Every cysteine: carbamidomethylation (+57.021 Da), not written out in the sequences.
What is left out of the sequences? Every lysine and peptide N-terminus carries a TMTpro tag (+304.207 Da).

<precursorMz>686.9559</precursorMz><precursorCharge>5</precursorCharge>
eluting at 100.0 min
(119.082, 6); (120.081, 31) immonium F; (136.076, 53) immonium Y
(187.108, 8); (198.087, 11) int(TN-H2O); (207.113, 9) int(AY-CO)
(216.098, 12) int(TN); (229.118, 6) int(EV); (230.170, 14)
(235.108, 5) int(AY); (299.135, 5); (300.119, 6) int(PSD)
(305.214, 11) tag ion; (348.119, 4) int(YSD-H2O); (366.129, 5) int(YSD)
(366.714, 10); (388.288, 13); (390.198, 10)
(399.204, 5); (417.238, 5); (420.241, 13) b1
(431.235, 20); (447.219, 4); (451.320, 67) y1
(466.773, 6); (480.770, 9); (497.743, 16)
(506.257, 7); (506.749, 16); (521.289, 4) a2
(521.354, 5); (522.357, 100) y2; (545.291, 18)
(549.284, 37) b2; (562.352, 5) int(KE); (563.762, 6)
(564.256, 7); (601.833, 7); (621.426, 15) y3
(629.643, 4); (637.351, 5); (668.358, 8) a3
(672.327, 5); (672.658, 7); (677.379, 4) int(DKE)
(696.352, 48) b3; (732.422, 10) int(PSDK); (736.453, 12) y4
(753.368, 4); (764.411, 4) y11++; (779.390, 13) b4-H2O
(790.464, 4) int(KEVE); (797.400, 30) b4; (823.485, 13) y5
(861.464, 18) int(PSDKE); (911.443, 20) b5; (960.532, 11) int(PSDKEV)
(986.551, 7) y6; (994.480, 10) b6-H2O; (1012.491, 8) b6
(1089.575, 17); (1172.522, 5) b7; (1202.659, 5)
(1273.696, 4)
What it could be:
1. DEFTNTCPSDKEVEIAYSDVAK (0.99)
Elemental formula: C131[13C]21H239N29[15N]6O51S
Theoretical neutral mass: 3429.7432 Da
Precursor mass error: -0.0 ppm
Intensity explained: 71%
Bond coverage: 14 of 21
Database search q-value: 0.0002
Residues whose order the peaks leave open: P8-K11, E12-A16

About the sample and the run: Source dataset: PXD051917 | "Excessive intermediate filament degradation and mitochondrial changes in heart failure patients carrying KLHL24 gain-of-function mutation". The biological material was derived from Homo sapiens. Enzyme: trypsin. MS/MS on Orbitrap Exploris 480, fragmentation by HCD.